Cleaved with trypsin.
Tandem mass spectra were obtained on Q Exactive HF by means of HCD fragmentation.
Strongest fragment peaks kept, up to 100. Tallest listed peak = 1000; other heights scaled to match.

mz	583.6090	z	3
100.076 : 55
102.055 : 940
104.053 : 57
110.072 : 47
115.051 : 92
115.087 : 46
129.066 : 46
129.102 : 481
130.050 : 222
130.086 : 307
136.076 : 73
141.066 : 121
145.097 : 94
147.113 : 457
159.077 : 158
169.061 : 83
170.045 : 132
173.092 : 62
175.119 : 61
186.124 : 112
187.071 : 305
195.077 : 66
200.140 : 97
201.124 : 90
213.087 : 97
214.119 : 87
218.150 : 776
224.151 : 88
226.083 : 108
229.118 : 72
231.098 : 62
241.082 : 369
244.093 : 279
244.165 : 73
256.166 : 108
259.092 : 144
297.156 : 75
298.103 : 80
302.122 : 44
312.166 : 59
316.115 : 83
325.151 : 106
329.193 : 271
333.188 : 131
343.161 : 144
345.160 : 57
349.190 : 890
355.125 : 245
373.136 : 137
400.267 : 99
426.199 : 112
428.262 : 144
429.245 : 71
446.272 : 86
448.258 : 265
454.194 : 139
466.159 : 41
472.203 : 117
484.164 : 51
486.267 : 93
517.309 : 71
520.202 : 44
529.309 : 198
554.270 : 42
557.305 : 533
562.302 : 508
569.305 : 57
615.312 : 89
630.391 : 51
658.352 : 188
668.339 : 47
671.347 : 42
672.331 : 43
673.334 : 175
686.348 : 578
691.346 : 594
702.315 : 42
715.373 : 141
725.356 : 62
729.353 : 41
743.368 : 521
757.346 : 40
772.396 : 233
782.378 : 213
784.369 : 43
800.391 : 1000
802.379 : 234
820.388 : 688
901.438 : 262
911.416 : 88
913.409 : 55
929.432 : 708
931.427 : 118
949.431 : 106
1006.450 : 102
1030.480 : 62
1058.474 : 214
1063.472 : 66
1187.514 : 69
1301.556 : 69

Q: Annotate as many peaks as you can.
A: 102.06 (imm(E)) | 104.05 (imm(M)) | 115.05 (int(GG)) | 129.10 (y1-18) | 130.09 (y1-17) | 145.10 (a2) | 147.11 (y1) | 159.08 (int(EG-28)) | 169.06 (int(EG-18)) | 173.09 (b2) | 186.12 (int(NV-28)) | 187.07 (int(EG)) | 200.14 (y2-18) | 201.12 (y2-17) | 214.12 (int(NV)) | 218.15 (y2) | 226.08 (int(EN-18)) | 229.12 (int(VE)) | 231.10 (int(EE-28)) | 241.08 (int(EE-18)) | 244.09 (int(EN)) | 259.09 (int(EE)) | 298.10 (int(EEG-18)) | 312.17 (b3-17) | 316.12 (int(EEG)) | 325.15 (int(ENV-18)) | 329.19 (b3) | 343.16 (int(ENV)) | 345.16 (int(NVM)) | 349.19 (y3) | 355.13 (int(EEN-18)) | 373.14 (int(EEN)) | 400.27 (a4) | 428.26 (b4) | 448.26 (y4) | 472.20 (int(EENV)) | 486.27 (int(TRVE)) | 529.31 (a5) | 557.31 (b5) | 562.30 (y5) | 658.35 (a6) | 668.34 (b6-18) | 673.33 (y6-18) | 686.35 (b6) | 691.35 (y6) | 715.37 (a7) | 725.36 (b7-18) | 743.37 (b7) | 772.40 (a8) | 782.38 (b8-18) | 800.39 (b8) | 802.38 (y7-18) | 820.39 (y7) | 901.44 (a9) | 911.42 (b9-18) | 929.43 (b9) | 931.43 (y8-18) | 949.43 (y8) | 1006.45 (y9) | 1030.48 (a10) | 1058.47 (b10) | 1063.47 (y10) | 1187.51 (b11) | 1301.56 (b12)

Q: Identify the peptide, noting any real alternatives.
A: ATRVEEGGEEENVMAK, 99%